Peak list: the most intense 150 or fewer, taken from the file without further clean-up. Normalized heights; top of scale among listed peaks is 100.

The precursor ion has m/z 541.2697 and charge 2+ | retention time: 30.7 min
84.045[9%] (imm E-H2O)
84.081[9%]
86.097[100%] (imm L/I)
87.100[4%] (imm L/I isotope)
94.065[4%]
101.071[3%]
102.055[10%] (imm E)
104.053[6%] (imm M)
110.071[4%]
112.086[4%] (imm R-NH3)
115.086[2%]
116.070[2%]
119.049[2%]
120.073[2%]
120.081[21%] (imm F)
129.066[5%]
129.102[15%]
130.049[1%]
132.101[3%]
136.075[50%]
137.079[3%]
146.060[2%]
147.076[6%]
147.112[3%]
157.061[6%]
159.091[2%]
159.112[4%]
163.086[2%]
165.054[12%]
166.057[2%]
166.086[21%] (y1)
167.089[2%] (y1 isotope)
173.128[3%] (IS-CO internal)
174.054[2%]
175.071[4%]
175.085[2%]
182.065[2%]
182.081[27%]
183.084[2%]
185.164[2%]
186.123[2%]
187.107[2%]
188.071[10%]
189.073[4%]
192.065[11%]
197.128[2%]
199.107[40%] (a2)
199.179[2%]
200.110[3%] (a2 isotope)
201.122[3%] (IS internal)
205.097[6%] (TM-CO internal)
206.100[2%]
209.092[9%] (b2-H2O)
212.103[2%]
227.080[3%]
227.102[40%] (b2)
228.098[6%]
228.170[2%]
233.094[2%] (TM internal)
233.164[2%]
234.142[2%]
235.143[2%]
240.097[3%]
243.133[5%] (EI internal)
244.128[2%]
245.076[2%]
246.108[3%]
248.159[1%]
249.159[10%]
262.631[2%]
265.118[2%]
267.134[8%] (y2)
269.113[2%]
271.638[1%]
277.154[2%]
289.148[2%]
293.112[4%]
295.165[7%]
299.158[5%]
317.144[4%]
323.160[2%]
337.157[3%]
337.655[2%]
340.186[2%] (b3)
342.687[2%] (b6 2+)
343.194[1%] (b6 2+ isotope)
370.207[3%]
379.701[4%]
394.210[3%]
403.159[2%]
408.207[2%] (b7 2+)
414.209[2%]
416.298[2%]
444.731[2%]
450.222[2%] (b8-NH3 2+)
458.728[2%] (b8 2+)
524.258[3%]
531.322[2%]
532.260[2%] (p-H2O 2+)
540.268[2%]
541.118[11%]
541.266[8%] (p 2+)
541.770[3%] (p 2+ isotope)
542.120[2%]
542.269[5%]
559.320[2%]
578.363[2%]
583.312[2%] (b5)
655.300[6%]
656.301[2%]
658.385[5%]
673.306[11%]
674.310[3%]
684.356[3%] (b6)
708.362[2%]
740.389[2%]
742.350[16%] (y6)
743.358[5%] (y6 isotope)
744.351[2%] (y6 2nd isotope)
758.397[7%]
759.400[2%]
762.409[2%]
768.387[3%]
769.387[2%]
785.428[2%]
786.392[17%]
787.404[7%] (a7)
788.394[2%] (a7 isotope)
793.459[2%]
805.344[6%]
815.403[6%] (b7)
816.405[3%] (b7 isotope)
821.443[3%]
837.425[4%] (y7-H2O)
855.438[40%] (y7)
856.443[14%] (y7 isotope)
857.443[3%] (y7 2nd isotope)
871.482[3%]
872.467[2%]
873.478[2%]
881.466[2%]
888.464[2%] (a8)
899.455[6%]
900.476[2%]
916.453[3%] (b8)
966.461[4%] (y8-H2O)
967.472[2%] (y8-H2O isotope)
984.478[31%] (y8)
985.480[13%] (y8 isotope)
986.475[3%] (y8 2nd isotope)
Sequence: PEISRTMTF (confidence 0.99)
PTMs: none
Elemental formula: C47H76N12O15S
Precursor mass error: -2.3 ppm
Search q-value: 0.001
Source protein: Alpha-1,3-mannosyl-glycoprotein 2-beta-N-acetylglucosaminyltransferase (MGAT1, P26572)
Residues: 306-314
Species: Homo sapiens
Neutral mass: 1080.525 Da
Order not shown by the fragments: S4-R5

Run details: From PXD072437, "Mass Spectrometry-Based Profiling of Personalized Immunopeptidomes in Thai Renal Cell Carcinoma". Taxon: Homo sapiens. Experimental condition: material: kidney tumour tissue; clinical group: renal cell carcinoma; extract: HLA class I immunopeptides (W6/32 immunoprecipitation); fraction: 3. The peptides were analyzed without enzymatic digestion. The experiment used Q Exactive HF as its mass spectrometer.